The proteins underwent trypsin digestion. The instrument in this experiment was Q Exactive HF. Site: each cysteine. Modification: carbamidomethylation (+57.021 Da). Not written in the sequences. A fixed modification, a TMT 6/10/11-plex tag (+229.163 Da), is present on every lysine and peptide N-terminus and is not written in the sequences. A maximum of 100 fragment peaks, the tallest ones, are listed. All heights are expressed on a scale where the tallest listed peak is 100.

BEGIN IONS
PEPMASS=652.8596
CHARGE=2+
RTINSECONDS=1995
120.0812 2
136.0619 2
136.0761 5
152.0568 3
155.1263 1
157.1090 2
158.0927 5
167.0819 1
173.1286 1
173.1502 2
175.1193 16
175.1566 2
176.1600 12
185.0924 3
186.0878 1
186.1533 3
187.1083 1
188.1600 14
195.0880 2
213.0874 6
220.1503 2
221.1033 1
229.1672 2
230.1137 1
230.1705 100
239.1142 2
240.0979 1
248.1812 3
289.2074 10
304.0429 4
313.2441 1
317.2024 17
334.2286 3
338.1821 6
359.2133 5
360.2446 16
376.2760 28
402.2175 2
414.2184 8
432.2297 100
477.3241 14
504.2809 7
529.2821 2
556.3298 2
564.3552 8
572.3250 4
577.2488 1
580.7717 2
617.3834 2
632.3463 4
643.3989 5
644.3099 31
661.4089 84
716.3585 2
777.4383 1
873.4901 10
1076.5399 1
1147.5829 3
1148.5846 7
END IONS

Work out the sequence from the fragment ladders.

Charge 2+ and m/z 652.8596 put the neutral mass of the precursor at 1303.705 Da.

From a start of water plus a proton (19.018), the y ions read from the C-terminal end:
y1 376.2760: +357.2582 = K(+229.16)
y2 477.3241: +101.0481 = T
y3 564.3552: +87.0311 = S
y4 661.4089: +97.0537 = P
y6 873.4901: +212.0812 = a gap (could be D + P, in either order)
MH+ minus the last y ion: 431.22 = a gap (could be A + M, or D + S, after taking off the terminal +229.16, in either order)

b series read N-terminus first; origin at a proton (1.007):
b1 317.2024: +316.1951 = S with the terminal +229.16
b2 432.2297: +115.0273 = D
b3 529.2821: +97.0524 = P
b4 644.3099: +115.0278 = D

SDPDPSTK matches; calculated mass 1303.703 Da.

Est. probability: 99%
Labelled peaks: internal PS-H2O (167.08), internal PS (185.09), internal DP (213.09), intact tag (230.17), a1 (289.21), b1 (317.20), y1 (376.28), b2-H2O (414.22), b2 (432.23), y2 (477.32), b3 (529.28), y3 (564.36), y4-H2O (643.40), b4 (644.31), y4 (661.41), y6 (873.49)